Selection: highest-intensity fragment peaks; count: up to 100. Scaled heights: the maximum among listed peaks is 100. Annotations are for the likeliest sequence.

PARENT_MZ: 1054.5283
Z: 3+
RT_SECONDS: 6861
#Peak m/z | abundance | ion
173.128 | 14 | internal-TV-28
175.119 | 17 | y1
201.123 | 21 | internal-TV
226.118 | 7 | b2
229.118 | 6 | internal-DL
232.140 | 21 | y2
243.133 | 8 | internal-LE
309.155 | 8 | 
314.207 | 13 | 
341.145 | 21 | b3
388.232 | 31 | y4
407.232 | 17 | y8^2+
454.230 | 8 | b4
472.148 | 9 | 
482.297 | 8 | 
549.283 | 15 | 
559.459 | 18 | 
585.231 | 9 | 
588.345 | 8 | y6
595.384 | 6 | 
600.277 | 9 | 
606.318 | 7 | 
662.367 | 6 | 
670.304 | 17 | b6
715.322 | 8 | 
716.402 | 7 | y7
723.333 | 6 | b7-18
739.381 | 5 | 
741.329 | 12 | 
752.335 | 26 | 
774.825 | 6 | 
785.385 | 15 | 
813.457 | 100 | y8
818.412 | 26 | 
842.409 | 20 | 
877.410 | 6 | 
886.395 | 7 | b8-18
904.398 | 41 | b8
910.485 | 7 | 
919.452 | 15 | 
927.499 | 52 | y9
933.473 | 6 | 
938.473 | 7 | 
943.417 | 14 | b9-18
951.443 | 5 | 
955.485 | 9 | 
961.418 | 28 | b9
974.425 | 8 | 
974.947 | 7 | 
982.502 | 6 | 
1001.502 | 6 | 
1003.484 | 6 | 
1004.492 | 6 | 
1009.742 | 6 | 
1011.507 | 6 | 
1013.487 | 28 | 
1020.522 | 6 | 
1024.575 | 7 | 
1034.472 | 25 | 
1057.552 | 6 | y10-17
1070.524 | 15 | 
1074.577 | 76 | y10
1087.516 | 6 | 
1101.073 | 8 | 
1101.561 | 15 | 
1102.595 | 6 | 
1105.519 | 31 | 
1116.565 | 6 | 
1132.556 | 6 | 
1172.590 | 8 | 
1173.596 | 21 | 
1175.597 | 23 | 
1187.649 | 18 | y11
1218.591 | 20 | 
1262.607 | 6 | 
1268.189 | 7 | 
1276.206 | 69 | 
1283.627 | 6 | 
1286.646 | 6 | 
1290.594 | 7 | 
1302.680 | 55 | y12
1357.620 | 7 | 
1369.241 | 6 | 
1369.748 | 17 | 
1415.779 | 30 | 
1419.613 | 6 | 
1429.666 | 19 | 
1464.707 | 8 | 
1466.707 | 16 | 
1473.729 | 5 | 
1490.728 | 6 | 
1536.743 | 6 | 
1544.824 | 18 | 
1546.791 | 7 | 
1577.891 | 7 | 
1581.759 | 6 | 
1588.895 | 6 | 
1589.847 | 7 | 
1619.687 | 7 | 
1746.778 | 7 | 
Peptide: PQDLTDAYGPPSNFLEIDIFNPQTVGVGR at M+1
Est. probability: 0.85
Elemental formula: C142H214N36O46
Intensity explained: 41%
Cleavages seen: 16 of 28
Observed mass: 3160.563 Da (M+1 peak)

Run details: Source species: Homo sapiens. Conditions of this sample: strain: NB4; material: cells; medium: RPMI-1640; method: label-free nanoLC-MS/MS, Q Exactive, Top10 HCD. Digestion enzyme: trypsin. Dissociation method: HCD.